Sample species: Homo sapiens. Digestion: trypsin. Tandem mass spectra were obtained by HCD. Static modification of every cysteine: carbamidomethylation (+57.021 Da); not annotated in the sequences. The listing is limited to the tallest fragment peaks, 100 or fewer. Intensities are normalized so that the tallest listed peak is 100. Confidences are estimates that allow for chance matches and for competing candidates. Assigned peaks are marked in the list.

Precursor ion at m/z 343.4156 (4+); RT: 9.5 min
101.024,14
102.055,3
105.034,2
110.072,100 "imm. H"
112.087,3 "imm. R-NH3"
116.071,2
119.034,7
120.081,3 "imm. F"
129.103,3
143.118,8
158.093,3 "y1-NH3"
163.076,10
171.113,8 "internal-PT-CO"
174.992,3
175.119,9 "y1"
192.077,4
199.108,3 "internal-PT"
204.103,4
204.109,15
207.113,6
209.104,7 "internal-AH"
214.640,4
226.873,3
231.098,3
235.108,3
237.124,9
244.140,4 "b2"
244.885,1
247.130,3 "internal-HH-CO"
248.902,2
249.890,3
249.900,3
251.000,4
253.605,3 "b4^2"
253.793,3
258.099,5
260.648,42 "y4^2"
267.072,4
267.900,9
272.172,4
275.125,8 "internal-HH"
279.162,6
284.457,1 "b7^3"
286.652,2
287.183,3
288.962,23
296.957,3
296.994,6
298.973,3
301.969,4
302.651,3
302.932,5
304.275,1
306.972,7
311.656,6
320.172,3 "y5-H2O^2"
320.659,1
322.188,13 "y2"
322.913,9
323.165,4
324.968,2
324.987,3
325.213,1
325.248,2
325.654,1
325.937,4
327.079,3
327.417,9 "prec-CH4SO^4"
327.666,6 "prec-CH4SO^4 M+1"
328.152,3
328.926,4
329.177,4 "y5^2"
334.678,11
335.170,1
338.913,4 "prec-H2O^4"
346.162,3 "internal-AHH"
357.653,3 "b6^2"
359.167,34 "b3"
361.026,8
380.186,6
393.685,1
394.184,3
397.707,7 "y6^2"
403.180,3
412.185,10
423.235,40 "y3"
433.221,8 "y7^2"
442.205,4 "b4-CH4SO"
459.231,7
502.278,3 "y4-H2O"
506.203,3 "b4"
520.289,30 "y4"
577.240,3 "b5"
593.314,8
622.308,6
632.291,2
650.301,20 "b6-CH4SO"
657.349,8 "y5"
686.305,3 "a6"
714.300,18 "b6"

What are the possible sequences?
RSDM[Oxidation]AHHPTFR
Confidence in the match: confident, 99%
Could also be: n/a

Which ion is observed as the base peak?
At m/z 110.072 the ion is imm. H, which denotes the immonium ion of histidine.

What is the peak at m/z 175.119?
m/z 175.119 represents y1, namely the last residue (R), charge 1+.

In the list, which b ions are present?
b2, b3, b4, b5, b6 and b7.